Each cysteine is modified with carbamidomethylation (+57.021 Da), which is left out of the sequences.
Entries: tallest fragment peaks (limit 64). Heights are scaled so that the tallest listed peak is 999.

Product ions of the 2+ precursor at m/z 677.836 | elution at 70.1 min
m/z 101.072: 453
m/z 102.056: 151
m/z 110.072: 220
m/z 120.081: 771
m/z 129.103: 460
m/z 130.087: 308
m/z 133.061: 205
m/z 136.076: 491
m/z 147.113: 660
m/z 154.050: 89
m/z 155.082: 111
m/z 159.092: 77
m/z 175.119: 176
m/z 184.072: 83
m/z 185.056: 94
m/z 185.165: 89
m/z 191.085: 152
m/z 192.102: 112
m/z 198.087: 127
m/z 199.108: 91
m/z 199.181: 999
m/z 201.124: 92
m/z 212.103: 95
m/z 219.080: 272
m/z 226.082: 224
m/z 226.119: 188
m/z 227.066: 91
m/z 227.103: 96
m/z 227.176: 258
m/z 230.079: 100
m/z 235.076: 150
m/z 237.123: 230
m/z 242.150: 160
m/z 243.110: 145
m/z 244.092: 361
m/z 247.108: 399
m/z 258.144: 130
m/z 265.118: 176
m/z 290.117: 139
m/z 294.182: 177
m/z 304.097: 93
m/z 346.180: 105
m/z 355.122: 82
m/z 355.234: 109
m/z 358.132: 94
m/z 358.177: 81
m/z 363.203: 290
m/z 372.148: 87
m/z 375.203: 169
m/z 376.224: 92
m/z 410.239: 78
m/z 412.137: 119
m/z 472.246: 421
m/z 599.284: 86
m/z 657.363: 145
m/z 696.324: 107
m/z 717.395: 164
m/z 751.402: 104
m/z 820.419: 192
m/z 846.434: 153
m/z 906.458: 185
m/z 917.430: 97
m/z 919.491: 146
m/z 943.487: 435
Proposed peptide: YTFPEGQGAASVK
Probability correct: 0.90
Modifications: none; Elemental formula: C61H91N15O20; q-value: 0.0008; Organism: Caenorhabditis elegans
Annotation: 101.072 -> immonium Q; 102.056 -> immonium E; 120.081 -> immonium F; 129.103 -> y1-H2O; 130.087 -> y1-NH3; 136.076 -> immonium Y; 147.113 -> y1; 237.123 -> a2; 243.110 -> int(GQG); 247.108 -> b2-H2O; 258.144 -> y6-NH3++; 265.118 -> b2; 346.180 -> int(TFP); 472.246 -> y10++; 717.395 -> y8; 846.434 -> y9; 943.487 -> y10

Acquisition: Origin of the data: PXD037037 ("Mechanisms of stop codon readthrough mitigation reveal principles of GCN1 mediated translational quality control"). Organisms in this study: Caenorhabditis elegans and Homo sapiens. Proteins were cut into peptides with trypsin. Acquisition: HCD on Q Exactive HF.